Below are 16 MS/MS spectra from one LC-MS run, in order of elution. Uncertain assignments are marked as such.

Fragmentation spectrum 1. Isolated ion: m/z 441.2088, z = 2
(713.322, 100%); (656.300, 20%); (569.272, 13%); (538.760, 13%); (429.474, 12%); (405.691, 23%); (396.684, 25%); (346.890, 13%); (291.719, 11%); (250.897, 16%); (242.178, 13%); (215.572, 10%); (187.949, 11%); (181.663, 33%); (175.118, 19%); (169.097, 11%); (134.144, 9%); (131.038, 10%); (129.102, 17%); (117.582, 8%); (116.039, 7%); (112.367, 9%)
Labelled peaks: 169.097: b2+, 175.118: y1+, 396.684: y8-H2O++, 405.691: y8++, 569.272: y5+, 656.300: y6+, 713.322: y7+
Putative IDs:
* APGSSYGSR, probability 0.99
Chemical formula: C36H56N12O14; Theoretical neutral mass: 880.4039 Da

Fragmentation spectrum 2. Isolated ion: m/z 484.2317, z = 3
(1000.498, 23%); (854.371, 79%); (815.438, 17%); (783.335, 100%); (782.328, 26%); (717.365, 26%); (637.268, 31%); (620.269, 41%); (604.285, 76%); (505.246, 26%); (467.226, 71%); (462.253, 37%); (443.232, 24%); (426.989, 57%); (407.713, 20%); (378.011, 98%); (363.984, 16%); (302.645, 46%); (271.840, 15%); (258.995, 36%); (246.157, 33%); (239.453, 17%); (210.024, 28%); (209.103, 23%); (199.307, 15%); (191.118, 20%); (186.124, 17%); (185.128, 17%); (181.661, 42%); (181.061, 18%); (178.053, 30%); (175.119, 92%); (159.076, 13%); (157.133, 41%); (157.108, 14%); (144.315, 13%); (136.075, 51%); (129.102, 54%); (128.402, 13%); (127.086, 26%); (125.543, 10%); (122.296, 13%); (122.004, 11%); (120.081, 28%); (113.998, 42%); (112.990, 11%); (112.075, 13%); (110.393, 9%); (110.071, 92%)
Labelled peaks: 110.071: imm H, 136.075: imm Y, 157.108: y1-H2O+, 175.119: y1+, 302.645: y4++, 407.713: y6++, 443.232: y7++, 467.226: y3+, 604.285: y4+, 637.268: b6+, 717.365: y5+
Putative IDs:
* NQHADAPLHYER, probability 0.99
Chemical formula: C62H91N21O20; Theoretical neutral mass: 1449.6749 Da

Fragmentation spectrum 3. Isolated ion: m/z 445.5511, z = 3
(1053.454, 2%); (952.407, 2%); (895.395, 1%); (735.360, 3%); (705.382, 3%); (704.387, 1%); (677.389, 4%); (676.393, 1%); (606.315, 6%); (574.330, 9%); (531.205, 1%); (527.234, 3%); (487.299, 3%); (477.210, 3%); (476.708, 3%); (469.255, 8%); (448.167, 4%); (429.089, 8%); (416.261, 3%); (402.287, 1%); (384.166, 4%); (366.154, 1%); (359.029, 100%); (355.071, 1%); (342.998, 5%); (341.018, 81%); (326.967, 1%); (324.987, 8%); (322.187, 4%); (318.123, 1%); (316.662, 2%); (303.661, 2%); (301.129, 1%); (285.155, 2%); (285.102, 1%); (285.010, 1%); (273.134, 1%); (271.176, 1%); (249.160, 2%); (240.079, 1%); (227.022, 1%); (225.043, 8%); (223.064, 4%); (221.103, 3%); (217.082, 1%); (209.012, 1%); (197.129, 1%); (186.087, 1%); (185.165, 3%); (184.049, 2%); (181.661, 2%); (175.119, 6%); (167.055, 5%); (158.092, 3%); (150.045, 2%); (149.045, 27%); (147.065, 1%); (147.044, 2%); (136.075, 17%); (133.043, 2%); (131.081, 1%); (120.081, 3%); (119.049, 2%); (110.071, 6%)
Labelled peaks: 158.092: a2+, 175.119: y1+, 186.087: b2+, 271.176: y2-NH3+, 285.155: b3+, 416.261: y3+, 487.299: y4+, 574.330: y5+
Putative IDs:
* NAVTDEMSAQLR, probability 0.90
Chemical formula: C53H91N17O21S; Theoretical neutral mass: 1333.6296 Da

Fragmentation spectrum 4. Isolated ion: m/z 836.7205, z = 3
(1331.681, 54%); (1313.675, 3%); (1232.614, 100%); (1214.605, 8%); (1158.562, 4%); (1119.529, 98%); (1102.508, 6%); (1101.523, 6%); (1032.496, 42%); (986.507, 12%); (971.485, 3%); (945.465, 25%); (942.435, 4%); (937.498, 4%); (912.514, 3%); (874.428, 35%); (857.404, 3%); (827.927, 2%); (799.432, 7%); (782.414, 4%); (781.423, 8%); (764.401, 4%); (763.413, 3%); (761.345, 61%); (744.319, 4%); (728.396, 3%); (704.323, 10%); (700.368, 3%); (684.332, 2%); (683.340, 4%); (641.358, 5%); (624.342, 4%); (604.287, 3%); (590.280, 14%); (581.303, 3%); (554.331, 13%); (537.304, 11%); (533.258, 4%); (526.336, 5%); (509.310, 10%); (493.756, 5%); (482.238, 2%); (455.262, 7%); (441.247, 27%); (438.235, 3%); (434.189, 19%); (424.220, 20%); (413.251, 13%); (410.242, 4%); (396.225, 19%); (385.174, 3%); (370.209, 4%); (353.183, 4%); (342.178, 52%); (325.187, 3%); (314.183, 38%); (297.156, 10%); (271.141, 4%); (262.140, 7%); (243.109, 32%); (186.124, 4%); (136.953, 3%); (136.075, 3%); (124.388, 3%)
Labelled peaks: 136.075: imm Y, 385.174: b4+, 493.756: y8++, 604.287: y4+, 683.340: b7+, 942.435: b9+, 986.507: y8+, 1101.523: y9+, 1158.562: y10+
Putative IDs:
* DPATAQVC(+57.02)VYSSAGDPATLHEYR, probability 0.90
Chemical formula: C107H162N30O38S; Theoretical neutral mass: 2507.1387 Da
Apparently also in the isolation window: AGNVVLSSAIGNGVGDDK, charge 2, m/z 836.93; its peaks: 243.109: b3+, 262.140: y2+, 342.178: b4+, 434.189: y4+, 441.247: b5+, 533.258: y5+, 554.331: b6+, 590.280: y6+, 704.323: y7+, 728.396: b8+, 761.345: y8+, 799.432: b9+, 874.428: y9+, 912.514: b10+, 945.465: y10+, 1032.496: y11+, 1119.529: y12+, 1232.614: y13+, 1331.681: y14+

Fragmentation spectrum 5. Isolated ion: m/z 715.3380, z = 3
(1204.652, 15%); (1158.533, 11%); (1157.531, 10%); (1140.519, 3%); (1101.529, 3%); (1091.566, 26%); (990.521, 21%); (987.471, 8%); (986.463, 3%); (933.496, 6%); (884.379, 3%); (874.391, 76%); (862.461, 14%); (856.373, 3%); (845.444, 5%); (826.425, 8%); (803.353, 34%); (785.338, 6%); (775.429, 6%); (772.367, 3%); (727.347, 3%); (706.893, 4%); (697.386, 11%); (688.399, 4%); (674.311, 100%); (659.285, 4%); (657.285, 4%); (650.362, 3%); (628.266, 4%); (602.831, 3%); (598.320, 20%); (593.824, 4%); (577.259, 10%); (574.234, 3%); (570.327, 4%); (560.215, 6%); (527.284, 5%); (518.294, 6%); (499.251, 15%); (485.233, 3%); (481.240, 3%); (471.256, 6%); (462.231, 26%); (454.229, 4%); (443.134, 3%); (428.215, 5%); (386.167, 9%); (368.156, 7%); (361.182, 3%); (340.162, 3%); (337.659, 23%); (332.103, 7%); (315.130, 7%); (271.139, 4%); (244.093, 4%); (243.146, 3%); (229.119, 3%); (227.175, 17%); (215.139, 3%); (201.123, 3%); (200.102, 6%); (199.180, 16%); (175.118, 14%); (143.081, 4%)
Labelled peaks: 143.081: b2+, 175.118: y1+, 200.102: b3+, 201.123: internal-DI-CO, 229.119: internal-DI, 243.146: a4+, 244.093: internal-GAD, 271.139: b4+, 315.130: internal-AGAD, 332.103: internal-C(+57.02)GN, 337.659: y6++, 361.182: y3+, 368.156: b5-H2O+, 386.167: b5+, 428.215: internal-NIAE, 462.231: y4+, 471.256: a6+, 481.240: b6-H2O+, 485.233: y9-H2O++, 499.251: b6+, 570.327: a7+, 577.259: y5+, 598.320: b7+, 657.285: y6-NH3+, 674.311: y6+, 697.386: b8+, 785.338: y7-H2O+, 803.353: y7+, 826.425: b9+, 856.373: y8-H2O+, 874.391: y8+, 986.463: b10+, 987.471: y9+, 1101.529: y10+, 1157.531: b12+, 1158.533: y11+
Putative IDs:
* AAGADIVVEC(+57.02)GNIAEPDTADR, probability 0.99
Chemical formula: C87H142N26O35S; Theoretical neutral mass: 2142.9852 Da

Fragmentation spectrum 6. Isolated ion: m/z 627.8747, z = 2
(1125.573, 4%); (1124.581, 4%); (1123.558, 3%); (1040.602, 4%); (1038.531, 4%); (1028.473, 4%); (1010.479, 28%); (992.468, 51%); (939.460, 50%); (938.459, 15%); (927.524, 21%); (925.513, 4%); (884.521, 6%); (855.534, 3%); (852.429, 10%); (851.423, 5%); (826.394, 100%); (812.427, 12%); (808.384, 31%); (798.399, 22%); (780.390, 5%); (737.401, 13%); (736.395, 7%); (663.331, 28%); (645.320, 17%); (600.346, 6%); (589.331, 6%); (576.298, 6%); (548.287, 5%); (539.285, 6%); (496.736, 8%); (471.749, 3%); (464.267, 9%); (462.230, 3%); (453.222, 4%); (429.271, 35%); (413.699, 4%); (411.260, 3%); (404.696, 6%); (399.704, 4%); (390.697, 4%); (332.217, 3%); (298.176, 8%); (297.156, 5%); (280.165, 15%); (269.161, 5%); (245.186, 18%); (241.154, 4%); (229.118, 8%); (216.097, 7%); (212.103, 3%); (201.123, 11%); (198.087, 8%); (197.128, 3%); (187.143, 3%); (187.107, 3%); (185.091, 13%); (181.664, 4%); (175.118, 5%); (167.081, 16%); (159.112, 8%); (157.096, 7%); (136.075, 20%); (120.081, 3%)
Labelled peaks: 187.143: a2+, 197.128: b2-H2O+, 855.534: y9+, 1040.602: y11+
Putative IDs:
* ITANGPLAVVATK, probability 0.60
* another sequence or form, probability 0.40
Apparently also in the isolation window: GASVSDFAEITR, charge 2, m/z 626.81; its peaks: 175.118: y1+, 216.097: b3+, 589.331: y5+, 736.395: y6+, 851.423: y7+, 938.459: y8+

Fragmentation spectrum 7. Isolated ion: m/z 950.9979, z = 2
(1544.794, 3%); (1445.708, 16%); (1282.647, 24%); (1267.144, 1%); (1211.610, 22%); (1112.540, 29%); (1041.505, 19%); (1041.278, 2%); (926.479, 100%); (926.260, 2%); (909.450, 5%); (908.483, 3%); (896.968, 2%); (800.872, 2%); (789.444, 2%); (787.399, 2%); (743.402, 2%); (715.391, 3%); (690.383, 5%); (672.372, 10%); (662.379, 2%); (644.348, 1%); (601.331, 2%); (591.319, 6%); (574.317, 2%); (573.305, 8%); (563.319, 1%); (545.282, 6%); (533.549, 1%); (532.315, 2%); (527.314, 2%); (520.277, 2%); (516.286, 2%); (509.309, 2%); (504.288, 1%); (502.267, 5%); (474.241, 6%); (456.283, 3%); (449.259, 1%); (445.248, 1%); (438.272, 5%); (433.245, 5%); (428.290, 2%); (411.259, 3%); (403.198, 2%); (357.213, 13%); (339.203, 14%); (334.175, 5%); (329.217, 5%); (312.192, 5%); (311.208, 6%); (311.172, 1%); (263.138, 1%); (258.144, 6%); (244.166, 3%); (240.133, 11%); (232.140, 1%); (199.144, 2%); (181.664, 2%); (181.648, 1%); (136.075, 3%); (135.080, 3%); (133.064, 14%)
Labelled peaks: 136.075: imm Y, 199.144: internal-VV, 232.140: y2+, 240.133: b3-H2O+, 258.144: b3+, 263.138: internal-VY, 329.217: a4+, 334.175: internal-VYA, 339.203: b4-H2O+, 357.213: b4+, 433.245: internal-VVYA, 438.272: b5-H2O+, 456.283: b5+, 474.241: y6+, 545.282: y7+, 601.331: b6-H2O+, 672.372: b7-H2O+, 690.383: b7+, 789.444: b8+, 909.450: y11-NH3+, 926.479: y11+, 1041.505: y12+, 1112.540: y13+, 1211.610: y14+, 1282.647: y15+, 1445.708: y16+
Putative IDs:
* VGTVVYAVADPNGIAGGGAGR, probability 0.99
Chemical formula: C82H133N25O27; Theoretical neutral mass: 1899.9803 Da

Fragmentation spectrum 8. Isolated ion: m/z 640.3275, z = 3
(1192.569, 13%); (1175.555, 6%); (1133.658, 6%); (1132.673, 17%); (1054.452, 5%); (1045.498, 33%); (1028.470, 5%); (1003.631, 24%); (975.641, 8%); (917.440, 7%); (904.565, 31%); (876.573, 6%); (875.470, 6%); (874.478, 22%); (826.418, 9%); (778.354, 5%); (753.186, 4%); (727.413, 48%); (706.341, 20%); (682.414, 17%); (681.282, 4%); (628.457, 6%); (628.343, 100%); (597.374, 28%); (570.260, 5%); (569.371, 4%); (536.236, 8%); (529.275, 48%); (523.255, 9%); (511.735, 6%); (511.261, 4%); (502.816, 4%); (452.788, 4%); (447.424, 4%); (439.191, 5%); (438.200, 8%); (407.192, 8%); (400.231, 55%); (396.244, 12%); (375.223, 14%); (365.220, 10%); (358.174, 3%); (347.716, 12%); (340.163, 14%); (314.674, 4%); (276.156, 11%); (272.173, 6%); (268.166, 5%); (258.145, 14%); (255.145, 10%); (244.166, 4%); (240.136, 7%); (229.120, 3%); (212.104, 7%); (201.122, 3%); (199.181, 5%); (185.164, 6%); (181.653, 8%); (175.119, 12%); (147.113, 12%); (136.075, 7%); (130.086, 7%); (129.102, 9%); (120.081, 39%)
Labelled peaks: 120.081: imm F, 175.119: y1+, 201.122: internal-VE-CO, 212.104: internal-PN, 229.120: internal-VE, 255.145: y2-NH3+, 268.166: b3+, 272.173: y2+, 314.674: y6++, 340.163: internal-PNQ, 365.220: b4+, 400.231: y4+, 407.192: internal-PPPD, 511.261: y5-H2O+, 529.275: y5+, 536.236: internal-PPPDE, 628.343: y6+, 681.282: internal-PDEPNQ, 706.341: b7+, 727.413: y7+, 826.418: y15++, 874.478: y8+, 917.440: b9+, 1028.470: b10-NH3+, 1045.498: b10+, 1192.569: b11+
Putative IDs:
* LGPPPDEPNQFVVEGAPR, probability 0.99
Chemical formula: C86H131N23O27; Theoretical neutral mass: 1917.9585 Da
Apparently also in the isolation window: VRDLLPPIVEK, charge 2, m/z 639.89; its peaks: 147.113: y1+, 276.156: y2+, 375.223: y3+, 597.374: b5+, 682.414: y6+, 904.565: b8+, 1003.631: b9+, 1132.673: b10+

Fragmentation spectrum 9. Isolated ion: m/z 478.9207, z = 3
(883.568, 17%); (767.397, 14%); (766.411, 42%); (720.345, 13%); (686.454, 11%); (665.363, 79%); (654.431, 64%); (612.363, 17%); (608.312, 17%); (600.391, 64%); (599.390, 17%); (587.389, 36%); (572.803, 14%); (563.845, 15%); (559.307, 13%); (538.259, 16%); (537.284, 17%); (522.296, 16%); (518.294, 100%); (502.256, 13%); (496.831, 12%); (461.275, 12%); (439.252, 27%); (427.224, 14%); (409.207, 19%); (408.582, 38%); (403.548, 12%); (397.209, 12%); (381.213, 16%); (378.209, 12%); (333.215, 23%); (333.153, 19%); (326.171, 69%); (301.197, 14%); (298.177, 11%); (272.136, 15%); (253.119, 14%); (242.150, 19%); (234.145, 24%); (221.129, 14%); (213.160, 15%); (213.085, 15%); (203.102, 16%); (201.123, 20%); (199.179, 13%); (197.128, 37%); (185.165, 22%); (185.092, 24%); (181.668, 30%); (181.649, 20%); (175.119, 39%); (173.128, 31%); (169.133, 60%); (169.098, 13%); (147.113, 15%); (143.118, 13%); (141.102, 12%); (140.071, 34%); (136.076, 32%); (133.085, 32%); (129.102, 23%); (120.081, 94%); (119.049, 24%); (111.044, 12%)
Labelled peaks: 120.081: imm F, 129.102: y1-H2O+, 147.113: y1+, 203.102: a2+, 213.085: b2-H2O+, 234.145: y2+, 298.177: internal-TPV, 326.171: internal-PVE, 333.215: y3+, 409.207: b4-H2O+, 427.224: b4+, 461.275: y4+, 518.294: y5+, 538.259: b5-H2O+, 665.363: y6+, 766.411: y7+
Putative IDs:
* ETPVELTFGQVSK, probability 0.99
Chemical formula: C64H103N15O22; Theoretical neutral mass: 1433.7402 Da

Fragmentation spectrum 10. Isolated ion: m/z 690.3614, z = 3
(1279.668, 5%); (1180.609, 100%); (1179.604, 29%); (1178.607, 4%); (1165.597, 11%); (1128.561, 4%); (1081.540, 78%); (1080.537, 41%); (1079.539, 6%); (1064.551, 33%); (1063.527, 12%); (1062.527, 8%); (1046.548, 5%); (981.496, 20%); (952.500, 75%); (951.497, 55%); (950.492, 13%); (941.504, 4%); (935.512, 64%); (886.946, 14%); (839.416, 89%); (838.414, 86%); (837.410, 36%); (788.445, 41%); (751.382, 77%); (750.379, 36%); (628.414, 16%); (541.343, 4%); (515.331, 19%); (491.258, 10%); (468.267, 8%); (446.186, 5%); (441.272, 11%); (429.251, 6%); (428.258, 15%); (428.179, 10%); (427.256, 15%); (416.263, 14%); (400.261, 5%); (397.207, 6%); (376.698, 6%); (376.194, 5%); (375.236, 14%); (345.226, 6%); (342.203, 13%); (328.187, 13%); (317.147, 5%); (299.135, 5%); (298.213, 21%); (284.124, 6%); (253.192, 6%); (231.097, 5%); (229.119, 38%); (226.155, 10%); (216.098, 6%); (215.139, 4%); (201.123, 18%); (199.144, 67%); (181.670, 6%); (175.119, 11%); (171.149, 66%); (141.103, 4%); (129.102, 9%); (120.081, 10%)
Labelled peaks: 120.081: imm F, 129.102: y1-H2O+, 141.103: a2+, 376.698: y7-NH3++, 491.258: y9++, 838.414: y15++, 886.946: y16++, 941.504: b9+, 981.496: y9+, 1128.561: y10+
Putative IDs:
* APKPGELFTFPDHAATLEK, probability 0.60
* another sequence or form, probability 0.40
Apparently also in the isolation window: SGATEFC(+57.02)IVAAVR, charge 2, m/z 690.85; its peaks: 175.119: y1+, 216.098: b3+, 317.147: b4+, 416.263: y4+, 446.186: b5+, 515.331: y5+, 628.414: y6+, 788.445: y7+, 935.512: y8+, 1064.551: y9+, 1165.597: y10+

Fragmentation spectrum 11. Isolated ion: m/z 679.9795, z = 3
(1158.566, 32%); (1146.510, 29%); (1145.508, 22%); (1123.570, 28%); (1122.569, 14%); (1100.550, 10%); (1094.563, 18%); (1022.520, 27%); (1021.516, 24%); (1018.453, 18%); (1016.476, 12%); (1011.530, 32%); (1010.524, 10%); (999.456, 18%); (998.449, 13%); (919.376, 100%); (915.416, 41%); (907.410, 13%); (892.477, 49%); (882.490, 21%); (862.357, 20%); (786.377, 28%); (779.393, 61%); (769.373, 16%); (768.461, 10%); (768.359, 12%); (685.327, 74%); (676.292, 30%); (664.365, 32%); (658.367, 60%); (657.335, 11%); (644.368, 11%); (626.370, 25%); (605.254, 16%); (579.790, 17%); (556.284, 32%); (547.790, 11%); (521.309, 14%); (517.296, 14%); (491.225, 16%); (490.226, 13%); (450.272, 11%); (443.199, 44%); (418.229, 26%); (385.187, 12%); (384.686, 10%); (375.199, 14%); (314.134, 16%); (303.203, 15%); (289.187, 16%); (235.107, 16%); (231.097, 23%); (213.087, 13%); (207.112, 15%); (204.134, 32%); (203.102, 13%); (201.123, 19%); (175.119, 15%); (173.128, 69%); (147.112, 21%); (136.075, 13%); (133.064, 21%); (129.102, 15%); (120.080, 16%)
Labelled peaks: 136.075: imm Y, 175.119: y1+, 207.112: a2+, 235.107: b2+, 375.199: y3+, 490.226: y4+, 605.254: y5+, 676.292: y6+, 862.357: y8+, 907.410: b8+, 919.376: y9+, 1018.453: y10+, 1158.566: b11-H2O+
Putative IDs:
* AYVETVDELVGGEADDAER, probability 0.99
Chemical formula: C85H132N22O36; Theoretical neutral mass: 2036.9175 Da
Apparently also in the isolation window: RGNDLETETELDFVEAAK, charge 3, m/z 679.66; its peaks: 147.112: y1+, 289.187: y3+, 418.229: y4+, 443.199: b4+, 517.296: y5+, 556.284: b5+, 664.365: y6+, 685.327: b6+, 779.393: y7+, 786.377: b7+, 892.477: y8+, 915.416: b8+, 1021.516: y9+, 1122.569: y10+, 1145.508: b10+

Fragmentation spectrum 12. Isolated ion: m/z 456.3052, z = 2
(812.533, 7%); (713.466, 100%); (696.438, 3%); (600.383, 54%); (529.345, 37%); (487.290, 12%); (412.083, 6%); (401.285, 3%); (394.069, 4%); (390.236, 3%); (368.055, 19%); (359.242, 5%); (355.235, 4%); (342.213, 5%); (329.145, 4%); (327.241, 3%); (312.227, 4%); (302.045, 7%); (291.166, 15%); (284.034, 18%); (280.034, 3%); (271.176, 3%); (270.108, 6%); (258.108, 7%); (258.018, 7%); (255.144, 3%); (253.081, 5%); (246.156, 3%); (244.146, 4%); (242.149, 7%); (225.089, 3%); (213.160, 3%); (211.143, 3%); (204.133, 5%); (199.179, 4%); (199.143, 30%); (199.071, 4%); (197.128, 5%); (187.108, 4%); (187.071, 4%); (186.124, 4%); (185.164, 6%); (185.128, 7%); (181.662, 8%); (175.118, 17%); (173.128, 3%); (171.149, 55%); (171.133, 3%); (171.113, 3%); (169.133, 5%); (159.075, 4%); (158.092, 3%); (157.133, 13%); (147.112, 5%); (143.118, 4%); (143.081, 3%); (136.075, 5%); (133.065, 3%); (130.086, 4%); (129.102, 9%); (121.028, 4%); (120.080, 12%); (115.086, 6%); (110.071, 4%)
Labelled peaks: 143.118: internal-GL-CO, 157.133: internal-LA-CO, 158.092: y1-NH3+, 171.113: internal-GL, 171.149: a2+, 175.118: y1+, 185.128: internal-LA, 185.164: internal-VL-CO, 199.143: b2+, 213.160: internal-VL, 242.149: internal-LAG, 246.156: y2+, 312.227: b3+, 342.213: y3-NH3+, 355.235: internal-LAGL, 359.242: y3+, 529.345: y5+, 600.383: y6+, 696.438: y7-NH3+, 713.466: y7+, 812.533: y8+
Putative IDs:
* VVLAGLLAR, probability 0.99
Chemical formula: C42H78N12O10; Theoretical neutral mass: 910.5964 Da

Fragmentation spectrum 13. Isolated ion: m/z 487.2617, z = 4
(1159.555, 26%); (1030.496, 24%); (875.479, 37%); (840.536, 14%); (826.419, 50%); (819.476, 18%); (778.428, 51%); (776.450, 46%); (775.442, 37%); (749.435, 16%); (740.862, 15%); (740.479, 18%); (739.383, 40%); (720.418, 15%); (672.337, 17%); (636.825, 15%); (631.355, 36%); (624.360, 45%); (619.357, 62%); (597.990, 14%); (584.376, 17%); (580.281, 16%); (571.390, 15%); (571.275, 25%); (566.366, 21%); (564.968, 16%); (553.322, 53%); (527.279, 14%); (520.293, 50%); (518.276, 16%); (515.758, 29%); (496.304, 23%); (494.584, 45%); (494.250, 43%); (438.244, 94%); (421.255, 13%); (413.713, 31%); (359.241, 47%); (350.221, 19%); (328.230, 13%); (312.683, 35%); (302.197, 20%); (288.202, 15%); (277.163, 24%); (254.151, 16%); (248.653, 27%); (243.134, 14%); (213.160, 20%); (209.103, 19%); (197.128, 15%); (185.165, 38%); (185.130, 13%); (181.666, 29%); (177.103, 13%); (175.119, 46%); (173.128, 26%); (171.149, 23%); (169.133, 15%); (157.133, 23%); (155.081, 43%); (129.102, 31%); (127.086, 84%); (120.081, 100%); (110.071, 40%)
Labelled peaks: 110.071: imm H, 120.081: imm F, 127.086: a2+, 155.081: b2+, 157.133: internal-AL-CO, 169.133: internal-PV-CO, 175.119: y1+, 185.130: internal-AL, 185.165: internal-VL-CO, 197.128: internal-PV, 209.103: internal-HA, 213.160: internal-VL, 243.134: internal-LE, 248.653: y4++, 254.151: b3+, 277.163: y5++, 288.202: y2+, 312.683: y6++, 350.221: internal-LVH, 359.241: y3+, 413.713: y8++, 421.255: internal-LVHA, 494.250: y14+++, 494.584: y14+++ iso1, 496.304: y4+, 515.758: y10++, 527.279: y15+++, 553.322: y5+, 564.968: y16+++, 571.275: y11-H2O++, 580.281: y11++, 597.990: y17+++, 624.360: y6+, 636.825: y12++, 672.337: y13++, 739.383: y7+, 740.862: y14++, 826.419: y8+, 1030.496: y10+, 1159.555: y11+
Putative IDs:
* GPVLVHALEGFSDAGHAIR, probability 0.99
Chemical formula: C87H136N26O25; Theoretical neutral mass: 1945.0170 Da

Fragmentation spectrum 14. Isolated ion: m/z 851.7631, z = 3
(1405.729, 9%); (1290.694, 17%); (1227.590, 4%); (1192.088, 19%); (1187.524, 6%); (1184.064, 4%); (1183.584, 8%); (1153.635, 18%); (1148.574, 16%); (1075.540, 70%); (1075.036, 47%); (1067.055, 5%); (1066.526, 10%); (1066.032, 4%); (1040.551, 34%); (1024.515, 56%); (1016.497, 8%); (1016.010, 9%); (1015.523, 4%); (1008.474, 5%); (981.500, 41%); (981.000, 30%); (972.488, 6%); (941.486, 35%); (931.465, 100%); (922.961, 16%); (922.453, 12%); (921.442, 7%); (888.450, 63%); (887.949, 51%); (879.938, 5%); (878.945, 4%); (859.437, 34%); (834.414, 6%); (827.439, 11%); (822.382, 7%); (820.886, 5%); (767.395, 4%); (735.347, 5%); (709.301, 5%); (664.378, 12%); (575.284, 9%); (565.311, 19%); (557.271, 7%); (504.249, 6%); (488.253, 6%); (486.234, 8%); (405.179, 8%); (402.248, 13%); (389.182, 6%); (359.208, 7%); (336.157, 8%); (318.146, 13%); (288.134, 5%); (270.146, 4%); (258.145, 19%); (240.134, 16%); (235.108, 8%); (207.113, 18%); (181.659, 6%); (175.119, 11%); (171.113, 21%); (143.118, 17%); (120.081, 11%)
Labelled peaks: 120.081: imm F, 143.118: a2+, 171.113: b2+, 175.119: y1+, 207.113: internal-SF-CO, 235.108: internal-SF, 240.134: b3-H2O+, 258.145: b3+, 318.146: internal-SFT-H2O, 336.157: internal-SFT, 402.248: y4+, 488.253: b5-H2O+, 565.311: y5+, 575.284: b6-H2O+, 664.378: y6+, 767.395: y13++, 827.439: y7+, 859.437: y15++, 878.945: y16-H2O++, 887.949: y16++, 888.450: y16++ iso1, 922.453: y17-H2O++, 922.961: y17-NH3++, 931.465: y17++, 941.486: y8+, 972.488: y18-NH3++, 981.000: y18++, 981.500: y18++ iso1, 1016.010: y19-NH3++, 1024.515: y19++, 1040.551: y9+, 1066.032: y20-H2O++, 1066.526: y20-NH3++, 1075.036: y20++, 1075.540: y20++ iso1, 1153.635: y10+, 1183.584: y22-NH3++, 1192.088: y22++, 1290.694: y11+, 1405.729: y12+
Putative IDs:
* VASFTSVSGPSQDHLVNYVYGGLR, probability 0.99
Chemical formula: C114H173N31O36; Theoretical neutral mass: 2552.2660 Da

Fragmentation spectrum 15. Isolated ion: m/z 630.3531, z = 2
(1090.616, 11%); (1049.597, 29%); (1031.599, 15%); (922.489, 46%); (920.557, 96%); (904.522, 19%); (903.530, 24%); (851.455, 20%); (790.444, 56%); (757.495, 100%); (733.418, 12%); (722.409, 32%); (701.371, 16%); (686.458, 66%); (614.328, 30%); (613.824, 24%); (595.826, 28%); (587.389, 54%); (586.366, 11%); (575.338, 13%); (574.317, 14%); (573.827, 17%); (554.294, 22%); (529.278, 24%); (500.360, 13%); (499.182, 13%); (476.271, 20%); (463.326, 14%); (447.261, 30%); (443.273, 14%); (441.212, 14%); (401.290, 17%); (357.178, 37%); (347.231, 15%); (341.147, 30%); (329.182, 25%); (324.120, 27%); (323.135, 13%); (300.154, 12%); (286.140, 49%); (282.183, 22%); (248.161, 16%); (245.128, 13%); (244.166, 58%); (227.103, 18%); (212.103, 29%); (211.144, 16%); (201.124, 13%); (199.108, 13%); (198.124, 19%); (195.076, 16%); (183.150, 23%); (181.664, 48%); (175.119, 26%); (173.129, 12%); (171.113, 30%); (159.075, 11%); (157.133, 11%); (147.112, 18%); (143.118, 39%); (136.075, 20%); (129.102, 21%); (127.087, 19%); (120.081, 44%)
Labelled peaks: 120.081: imm F, 129.102: y1-H2O+, 143.118: a2+, 147.112: y1+, 171.113: b2+, 244.166: y2+, 286.140: b3+, 300.154: internal-LDA, 329.182: a4+, 357.178: b4+, 733.418: y7+, 790.444: y8+, 903.530: y9+
Putative IDs:
* GLDALGFAGTIPK, probability 0.99
Chemical formula: C58H94N14O17; Theoretical neutral mass: 1258.6921 Da

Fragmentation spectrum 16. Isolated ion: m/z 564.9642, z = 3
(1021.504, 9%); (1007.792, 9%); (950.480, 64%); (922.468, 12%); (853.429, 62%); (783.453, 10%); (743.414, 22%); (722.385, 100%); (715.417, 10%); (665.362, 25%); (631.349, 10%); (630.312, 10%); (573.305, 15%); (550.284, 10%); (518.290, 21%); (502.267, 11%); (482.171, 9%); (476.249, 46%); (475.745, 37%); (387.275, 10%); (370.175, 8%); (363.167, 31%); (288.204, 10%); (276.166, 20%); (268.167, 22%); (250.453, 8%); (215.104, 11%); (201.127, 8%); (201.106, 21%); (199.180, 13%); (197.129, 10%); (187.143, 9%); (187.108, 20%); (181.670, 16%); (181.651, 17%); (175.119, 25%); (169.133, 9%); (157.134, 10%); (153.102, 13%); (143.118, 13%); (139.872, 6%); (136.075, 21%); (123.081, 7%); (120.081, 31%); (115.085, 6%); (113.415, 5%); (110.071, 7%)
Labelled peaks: 120.081: imm F, 136.075: imm Y, 169.133: internal-PV-CO, 175.119: y1+, 197.129: internal-PV, 268.167: internal-PVA, 276.166: y2+, 363.167: b3+, 475.745: y8++, 476.249: b4+, 518.290: y4+, 573.305: b5+, 665.362: y5+, 715.417: a7+, 722.385: y6+, 743.414: b7+, 853.429: y7+, 950.480: y8+, 1021.504: y9+
Putative IDs:
* YAQLPVAPMGFIETR, probability 0.99
Chemical formula: C78H121N19O21S; Theoretical neutral mass: 1691.8705 Da

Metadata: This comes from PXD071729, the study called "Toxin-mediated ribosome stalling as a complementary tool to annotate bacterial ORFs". The sample is from Mycobacterium tuberculosis H37Rv. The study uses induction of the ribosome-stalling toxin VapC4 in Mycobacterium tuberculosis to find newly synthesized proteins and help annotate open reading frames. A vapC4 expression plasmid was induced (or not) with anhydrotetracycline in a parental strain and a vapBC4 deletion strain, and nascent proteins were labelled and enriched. Proteolysis was carried out with trypsin. Instrument of acquisition: Orbitrap Eclipse.